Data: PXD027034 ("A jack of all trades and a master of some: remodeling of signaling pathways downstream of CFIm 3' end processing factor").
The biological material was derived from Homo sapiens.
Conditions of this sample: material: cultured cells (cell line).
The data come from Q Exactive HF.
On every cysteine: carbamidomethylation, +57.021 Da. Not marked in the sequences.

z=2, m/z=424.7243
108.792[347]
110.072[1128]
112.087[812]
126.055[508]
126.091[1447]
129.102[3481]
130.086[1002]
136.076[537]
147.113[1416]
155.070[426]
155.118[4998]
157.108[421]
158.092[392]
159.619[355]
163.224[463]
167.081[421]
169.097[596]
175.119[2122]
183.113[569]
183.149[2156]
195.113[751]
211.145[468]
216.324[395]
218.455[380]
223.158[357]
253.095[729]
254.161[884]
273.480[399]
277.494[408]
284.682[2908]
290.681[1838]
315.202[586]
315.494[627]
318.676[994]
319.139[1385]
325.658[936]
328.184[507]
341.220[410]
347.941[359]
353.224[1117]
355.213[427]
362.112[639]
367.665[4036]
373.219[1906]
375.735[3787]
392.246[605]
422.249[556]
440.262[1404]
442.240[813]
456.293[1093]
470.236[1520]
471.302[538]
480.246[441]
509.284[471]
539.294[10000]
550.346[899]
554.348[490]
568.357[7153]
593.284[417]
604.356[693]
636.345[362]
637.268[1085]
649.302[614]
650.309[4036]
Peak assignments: y1 (147.113), y3 (315.202), y4 (471.302), y5 (568.357), y5^2 (284.682), y6^2 (341.220), y1-18 (129.102), y1-17 (130.086), b2-98 (183.113), b6-98 (604.356), a2 (253.095), p-98^2 (375.735), int PRPA (422.249), imm. R-17 (112.087)
Possible identities:
  S(ph)LPRPAK | 0.90
  LS(ph)PKAPR | 0.05
Mods: phosphorylation on S1
Chemical formula: C34H62N11O12P
Calculated mass: 847.4317 Da
Error: +2.8 ppm
Neutral mass: 847.434 Da
Order not fixed by the main ion series: P5-A6